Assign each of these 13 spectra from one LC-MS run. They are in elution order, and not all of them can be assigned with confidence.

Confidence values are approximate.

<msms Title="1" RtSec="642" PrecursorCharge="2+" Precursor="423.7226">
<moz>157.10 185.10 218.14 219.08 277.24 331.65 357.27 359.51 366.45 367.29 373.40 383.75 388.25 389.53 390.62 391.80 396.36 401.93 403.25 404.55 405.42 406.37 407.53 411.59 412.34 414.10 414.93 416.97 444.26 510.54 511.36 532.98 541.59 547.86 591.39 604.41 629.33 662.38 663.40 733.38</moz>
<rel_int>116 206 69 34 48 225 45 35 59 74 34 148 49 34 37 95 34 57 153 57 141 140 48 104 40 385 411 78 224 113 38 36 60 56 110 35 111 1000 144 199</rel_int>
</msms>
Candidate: LAAM(+15.99)PEAK, probability 90%
Chemical formula: C36H63N9O12S | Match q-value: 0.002 | Precursor neutral mass: 845.431 Da
Fragment matches:
mz,ion
218.14,y2
444.26,y4
591.39,y5
662.38,y6
331.65,y6++
733.38,y7
367.29,y7++
185.10,b2
403.25,b4
629.33,b6
157.10,a2
414.93,precursor-H2O++
663.40,y6 isotope

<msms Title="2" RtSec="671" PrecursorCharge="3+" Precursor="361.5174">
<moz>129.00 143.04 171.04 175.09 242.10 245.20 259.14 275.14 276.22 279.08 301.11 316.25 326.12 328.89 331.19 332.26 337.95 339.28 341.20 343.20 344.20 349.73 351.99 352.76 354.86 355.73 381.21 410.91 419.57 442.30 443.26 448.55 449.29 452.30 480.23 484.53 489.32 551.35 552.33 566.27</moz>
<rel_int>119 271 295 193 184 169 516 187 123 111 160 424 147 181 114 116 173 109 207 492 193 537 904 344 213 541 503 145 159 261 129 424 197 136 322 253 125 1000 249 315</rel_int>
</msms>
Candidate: HHLENAYKA, probability 65%
Precursor neutral mass: 1081.530 Da
Fragment matches:
mz,ion
381.21,y3
452.30,y4
566.27,y5
275.14,b2
259.14,b4++
316.25,b5++
351.99,b6++
355.73,precursor-H2O+++

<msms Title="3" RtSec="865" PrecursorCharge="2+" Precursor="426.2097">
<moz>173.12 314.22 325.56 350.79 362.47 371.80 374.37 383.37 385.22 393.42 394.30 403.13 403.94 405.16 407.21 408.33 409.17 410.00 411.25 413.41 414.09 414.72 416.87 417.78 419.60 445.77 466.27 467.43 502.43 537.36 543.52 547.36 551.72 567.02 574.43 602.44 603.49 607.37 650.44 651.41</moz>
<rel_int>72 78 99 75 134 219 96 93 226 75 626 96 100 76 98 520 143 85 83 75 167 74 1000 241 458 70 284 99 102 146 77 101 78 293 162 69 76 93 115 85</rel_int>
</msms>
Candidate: none found
Precursor neutral mass: 850.405 Da

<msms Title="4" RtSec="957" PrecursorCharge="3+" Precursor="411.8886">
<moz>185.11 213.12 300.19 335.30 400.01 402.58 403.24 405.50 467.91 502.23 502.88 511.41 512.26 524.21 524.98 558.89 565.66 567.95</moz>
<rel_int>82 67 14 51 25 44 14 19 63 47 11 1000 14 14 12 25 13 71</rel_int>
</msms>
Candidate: VISPSKDGATMK, probability 80%
Precursor neutral mass: 1232.644 Da
Fragment matches:
mz,ion
467.91,y9++
511.41,y10++
567.95,y11++
213.12,b2
502.23,y10-H2O++
558.89,y11-H2O++
185.11,a2

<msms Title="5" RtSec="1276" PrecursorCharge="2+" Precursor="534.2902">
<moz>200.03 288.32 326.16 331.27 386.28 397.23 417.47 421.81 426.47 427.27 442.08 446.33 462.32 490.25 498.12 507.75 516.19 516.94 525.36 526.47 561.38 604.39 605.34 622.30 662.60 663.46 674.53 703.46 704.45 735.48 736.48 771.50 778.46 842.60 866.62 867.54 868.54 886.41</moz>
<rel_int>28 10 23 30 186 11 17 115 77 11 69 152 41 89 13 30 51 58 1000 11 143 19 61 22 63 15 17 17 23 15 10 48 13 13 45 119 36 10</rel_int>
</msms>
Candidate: QPAPLDPTTK, probability 90%
Chemical formula: C47H78N12O16 | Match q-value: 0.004 | Precursor neutral mass: 1066.566 Da
Fragment matches:
mz,ion
446.33,y4
561.38,y5
771.50,y7
386.28,y7++
421.81,y8++
622.30,b6
331.27,y3-H2O
490.25,b5-NH3
605.34,b6-NH3
525.36,precursor-H2O++

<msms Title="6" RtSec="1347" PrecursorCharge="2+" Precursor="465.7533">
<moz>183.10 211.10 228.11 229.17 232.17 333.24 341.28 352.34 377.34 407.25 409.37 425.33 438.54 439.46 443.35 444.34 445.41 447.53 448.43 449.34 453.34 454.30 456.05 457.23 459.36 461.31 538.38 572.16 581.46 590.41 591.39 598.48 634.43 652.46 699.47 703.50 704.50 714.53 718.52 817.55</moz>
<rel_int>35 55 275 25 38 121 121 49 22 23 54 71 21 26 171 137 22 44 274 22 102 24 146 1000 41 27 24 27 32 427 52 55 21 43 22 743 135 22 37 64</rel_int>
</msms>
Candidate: LNLEQTGR, probability 95%
Chemical formula: C38H67N13O14 | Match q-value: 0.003 | Precursor neutral mass: 929.492 Da
Fragment matches:
mz,ion
232.17,y2
333.24,y3
461.31,y4
590.41,y5
703.50,y6
352.34,y6++
817.55,y7
409.37,y7++
228.11,b2
341.28,b3
598.48,b5
699.47,b6
443.35,y4-H2O
211.10,b2-NH3
453.34,b4-NH3
581.46,b5-NH3
457.23,precursor-H2O++
454.30,b4-NH3 isotope
591.39,y5 isotope
704.50,y6 isotope

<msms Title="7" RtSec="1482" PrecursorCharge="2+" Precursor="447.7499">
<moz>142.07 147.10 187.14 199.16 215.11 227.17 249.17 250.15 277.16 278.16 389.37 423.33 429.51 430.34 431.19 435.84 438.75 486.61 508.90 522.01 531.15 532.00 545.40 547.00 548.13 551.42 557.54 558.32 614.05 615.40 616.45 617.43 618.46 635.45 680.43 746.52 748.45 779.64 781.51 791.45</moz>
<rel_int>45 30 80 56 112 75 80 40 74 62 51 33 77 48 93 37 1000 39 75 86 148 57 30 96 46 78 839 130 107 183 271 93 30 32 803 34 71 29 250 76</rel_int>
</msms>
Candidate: LTEQYLK, probability 95%
Chemical formula: C41H67N9O13 | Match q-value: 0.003 | Precursor neutral mass: 893.485 Da
Fragment matches:
mz,ion
147.10,y1
423.33,y3
551.42,y4
680.43,y5
781.51,y6
215.11,b2
635.45,b5
748.45,b6
187.14,a2
438.75,precursor-H2O++

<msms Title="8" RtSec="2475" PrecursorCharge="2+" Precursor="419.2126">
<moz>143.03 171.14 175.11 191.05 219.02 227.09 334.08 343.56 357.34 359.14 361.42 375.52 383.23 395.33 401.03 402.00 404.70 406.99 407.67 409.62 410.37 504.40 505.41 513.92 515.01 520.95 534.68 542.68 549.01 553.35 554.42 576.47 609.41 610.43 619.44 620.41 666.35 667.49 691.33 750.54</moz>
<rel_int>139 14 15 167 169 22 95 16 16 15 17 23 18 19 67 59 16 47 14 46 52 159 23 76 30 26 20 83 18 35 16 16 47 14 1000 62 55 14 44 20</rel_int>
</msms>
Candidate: SMDPFLK, probability 85%
Chemical formula: C38H60N8O11S | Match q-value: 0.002 | Precursor neutral mass: 836.411 Da
Fragment matches:
mz,ion
504.40,y4
619.44,y5
219.02,b2
334.08,b3
691.33,b6
191.05,a2
410.37,precursor-H2O++
505.41,y4 isotope
620.41,y5 isotope

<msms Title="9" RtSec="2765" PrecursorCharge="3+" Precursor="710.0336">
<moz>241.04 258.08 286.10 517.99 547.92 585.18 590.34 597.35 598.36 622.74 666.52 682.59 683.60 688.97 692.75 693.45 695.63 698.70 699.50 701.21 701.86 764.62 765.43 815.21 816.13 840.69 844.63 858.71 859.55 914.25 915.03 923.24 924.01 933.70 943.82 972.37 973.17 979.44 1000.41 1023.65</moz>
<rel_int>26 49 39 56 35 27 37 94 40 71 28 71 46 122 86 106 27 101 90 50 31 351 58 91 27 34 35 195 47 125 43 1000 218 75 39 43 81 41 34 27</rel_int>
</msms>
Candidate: unassigned
Precursor neutral mass: 2127.079 Da

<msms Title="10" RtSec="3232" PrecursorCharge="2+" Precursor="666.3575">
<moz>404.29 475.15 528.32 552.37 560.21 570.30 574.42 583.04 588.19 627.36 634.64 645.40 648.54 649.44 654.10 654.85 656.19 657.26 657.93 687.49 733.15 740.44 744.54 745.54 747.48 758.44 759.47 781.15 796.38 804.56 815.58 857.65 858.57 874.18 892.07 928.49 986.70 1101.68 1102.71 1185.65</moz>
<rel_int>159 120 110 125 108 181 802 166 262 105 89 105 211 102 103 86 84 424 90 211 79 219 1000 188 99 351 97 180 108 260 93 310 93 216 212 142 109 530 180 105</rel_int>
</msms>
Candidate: (+42.01)-ERFLGLVQDGR, probability 70%
Precursor neutral mass: 1330.700 Da
Fragment matches:
mz,ion
574.42,y5
687.49,y6
744.54,y7
857.65,y8
588.19,b4
645.40,b5
758.44,b6
986.70,y9-H2O
570.30,b4-H2O
627.36,b5-H2O
740.44,b6-H2O
475.15,y4 or b3
657.26,precursor-H2O++
745.54,y7 isotope
759.47,b6 isotope
858.57,y8 isotope

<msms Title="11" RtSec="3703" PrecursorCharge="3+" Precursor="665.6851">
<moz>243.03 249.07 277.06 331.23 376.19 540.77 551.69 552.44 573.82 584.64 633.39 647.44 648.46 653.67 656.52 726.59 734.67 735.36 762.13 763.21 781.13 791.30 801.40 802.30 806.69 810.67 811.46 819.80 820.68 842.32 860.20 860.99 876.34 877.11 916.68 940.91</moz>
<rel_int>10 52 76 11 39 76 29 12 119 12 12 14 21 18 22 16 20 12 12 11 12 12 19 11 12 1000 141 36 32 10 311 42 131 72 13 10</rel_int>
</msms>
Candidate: YLVPAGELSPEHLEELAK, probability 90%
Chemical formula: C91H143N21O29 | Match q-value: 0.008 | Precursor neutral mass: 1994.033 Da
Fragment matches:
mz,ion
810.67,y15++
540.77,y15+++
860.20,y16++
573.82,y16+++
277.06,b2
376.19,b3
249.07,a2

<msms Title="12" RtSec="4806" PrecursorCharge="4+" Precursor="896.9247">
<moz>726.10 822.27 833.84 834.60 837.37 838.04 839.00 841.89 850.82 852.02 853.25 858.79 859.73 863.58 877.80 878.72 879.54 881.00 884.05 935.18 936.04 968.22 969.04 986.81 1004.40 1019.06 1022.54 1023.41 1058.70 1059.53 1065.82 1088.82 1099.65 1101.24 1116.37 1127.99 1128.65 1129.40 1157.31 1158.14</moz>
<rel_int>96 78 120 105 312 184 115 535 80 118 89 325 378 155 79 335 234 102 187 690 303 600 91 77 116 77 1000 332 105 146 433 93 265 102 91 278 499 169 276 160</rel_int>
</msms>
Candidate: none found
Precursor neutral mass: 3583.670 Da

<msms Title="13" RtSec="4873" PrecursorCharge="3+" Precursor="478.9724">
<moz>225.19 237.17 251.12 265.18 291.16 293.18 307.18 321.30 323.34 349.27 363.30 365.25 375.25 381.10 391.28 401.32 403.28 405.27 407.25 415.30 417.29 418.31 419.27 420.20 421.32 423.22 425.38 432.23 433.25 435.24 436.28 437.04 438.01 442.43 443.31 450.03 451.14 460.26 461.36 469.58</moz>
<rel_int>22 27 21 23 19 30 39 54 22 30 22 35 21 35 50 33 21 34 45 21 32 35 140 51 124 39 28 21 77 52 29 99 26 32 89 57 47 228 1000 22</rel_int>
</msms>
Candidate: not identified
Precursor neutral mass: 1433.895 Da

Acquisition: Recorded for this sample: run type: fraction series; organism: Methanosaeta and Candidatus Velamenicoccus archaeovorus (enrichment culture); material: cells; medium: methanogenic medium with limonene as carbon source; fraction: gel slice 10. The protease used was trypsin. Spectra were acquired by CID fragmentation; the instrument was LTQ Orbitrap Velos. The fragment scans are low resolution (about ±0.5 m/z).